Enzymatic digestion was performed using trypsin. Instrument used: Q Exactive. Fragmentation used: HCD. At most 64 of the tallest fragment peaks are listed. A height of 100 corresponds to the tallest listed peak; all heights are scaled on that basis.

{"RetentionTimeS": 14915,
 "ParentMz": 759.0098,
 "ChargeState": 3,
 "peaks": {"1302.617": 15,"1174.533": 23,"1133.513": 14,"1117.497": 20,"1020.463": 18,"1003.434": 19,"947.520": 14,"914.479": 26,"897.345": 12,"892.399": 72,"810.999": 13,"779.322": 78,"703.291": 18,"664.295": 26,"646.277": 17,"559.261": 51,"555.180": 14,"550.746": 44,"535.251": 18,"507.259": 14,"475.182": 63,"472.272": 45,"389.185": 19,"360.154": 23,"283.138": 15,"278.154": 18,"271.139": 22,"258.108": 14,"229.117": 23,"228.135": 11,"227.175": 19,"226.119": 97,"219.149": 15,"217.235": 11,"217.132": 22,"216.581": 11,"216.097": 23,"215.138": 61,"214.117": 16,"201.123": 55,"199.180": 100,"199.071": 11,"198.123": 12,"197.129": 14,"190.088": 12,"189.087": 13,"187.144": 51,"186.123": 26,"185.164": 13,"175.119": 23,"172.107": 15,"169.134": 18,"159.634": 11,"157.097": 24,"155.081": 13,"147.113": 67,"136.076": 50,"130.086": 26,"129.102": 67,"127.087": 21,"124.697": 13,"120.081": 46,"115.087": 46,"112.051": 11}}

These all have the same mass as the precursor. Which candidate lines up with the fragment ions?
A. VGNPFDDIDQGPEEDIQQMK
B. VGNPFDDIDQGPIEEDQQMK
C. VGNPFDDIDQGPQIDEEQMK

Best fit: C

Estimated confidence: high
Peaks accounted for:
147.11 y1
278.15 y2
535.25 y4
664.30 y5
779.32 y6
892.40 y7
1020.46 y8
1117.50 y9
559.26 y9^2
1174.53 y10
1302.62 y11
157.10 b2
271.14 b3
130.09 y1-NH3
389.19 y3-NH3
646.28 y5-H2O
1003.43 y8-NH3
550.75 y9-NH3^2
129.10 a2
283.14 int. QGP
360.15 int. PFD
475.18 int. PFDD
703.29 int. PFDDID
120.08 imm F